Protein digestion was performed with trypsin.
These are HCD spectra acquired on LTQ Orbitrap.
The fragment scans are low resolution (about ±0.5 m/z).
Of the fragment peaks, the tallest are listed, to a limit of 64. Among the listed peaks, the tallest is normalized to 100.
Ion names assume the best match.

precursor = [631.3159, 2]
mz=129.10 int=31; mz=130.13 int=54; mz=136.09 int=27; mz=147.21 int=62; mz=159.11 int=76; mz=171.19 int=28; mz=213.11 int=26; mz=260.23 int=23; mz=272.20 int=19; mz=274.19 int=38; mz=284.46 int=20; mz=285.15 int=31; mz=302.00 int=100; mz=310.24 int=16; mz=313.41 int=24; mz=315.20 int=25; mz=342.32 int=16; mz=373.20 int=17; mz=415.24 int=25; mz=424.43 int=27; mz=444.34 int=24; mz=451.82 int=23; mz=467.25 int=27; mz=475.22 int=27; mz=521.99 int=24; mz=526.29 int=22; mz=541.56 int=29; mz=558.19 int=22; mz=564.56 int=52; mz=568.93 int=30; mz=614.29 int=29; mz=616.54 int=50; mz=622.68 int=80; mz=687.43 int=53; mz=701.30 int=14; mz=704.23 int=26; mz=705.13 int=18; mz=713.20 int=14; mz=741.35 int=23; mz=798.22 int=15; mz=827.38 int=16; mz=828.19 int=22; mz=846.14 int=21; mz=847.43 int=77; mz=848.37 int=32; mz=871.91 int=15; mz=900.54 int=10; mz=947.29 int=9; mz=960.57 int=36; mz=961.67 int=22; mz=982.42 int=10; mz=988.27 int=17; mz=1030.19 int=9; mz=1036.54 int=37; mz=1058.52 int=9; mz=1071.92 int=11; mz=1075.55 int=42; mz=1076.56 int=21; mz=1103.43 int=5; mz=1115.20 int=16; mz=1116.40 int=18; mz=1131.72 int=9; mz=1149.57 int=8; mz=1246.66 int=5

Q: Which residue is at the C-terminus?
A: K (lysine).

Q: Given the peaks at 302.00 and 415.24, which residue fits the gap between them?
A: Spacing 113.24 -> leucine or isoleucine (L/I), residue mass 113.08.

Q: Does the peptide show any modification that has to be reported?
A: Yes: carbamidomethylation on C4.

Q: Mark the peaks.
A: 147.21 y1 +K | 260.23 y2 +L | 373.20 y3 +I | 444.34 y4 +A | 616.54 y6 +GD | 687.43 y7 +A | 847.43 y8 +C[Carbamidomethyl] | 424.43 y8^2 | 960.57 y9 +I | 1075.55 y10 +D | 302.00 b2 +WD | 415.24 b3 +I | 129.10 y1-18 | 130.13 y1-17 | 1058.52 y10-17 | 274.19 a2 | 622.68 p-18^2 | 848.37 y8+i | 961.67 y9+i | 1076.56 y10+i

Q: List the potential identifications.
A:
#1 WDIC[Carbamidomethyl]AGDAILK: 99%

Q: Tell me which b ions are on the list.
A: b2 and b3.